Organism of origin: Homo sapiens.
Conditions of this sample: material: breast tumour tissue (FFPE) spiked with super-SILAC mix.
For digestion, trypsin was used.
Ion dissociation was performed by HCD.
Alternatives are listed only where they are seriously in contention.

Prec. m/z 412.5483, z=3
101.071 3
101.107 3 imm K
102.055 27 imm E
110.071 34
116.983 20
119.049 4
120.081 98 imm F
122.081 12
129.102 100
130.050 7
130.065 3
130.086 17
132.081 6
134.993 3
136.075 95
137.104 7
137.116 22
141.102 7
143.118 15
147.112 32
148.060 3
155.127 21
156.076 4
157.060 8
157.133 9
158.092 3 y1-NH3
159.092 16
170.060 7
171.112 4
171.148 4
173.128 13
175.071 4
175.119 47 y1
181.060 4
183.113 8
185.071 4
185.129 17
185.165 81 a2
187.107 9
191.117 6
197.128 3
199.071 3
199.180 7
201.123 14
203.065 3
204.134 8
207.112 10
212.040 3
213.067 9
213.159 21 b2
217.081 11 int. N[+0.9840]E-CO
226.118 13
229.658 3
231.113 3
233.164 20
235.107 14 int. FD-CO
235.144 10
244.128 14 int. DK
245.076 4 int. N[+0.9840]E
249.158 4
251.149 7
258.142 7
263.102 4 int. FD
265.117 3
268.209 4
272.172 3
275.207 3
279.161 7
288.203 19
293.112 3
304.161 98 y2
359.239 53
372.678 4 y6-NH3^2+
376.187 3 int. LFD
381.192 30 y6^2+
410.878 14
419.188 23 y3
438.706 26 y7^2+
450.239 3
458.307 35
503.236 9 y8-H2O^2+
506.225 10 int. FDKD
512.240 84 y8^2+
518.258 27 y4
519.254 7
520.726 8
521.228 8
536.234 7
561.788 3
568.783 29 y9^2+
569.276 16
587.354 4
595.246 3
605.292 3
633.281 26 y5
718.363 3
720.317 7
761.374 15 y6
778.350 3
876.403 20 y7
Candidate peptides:
  VLFDKDVN[+0.9840]ER, 99%
Calculated monoisotopic mass: 1234.6194 Da | Explained intensity: 45% | Taxon: Homo sapiens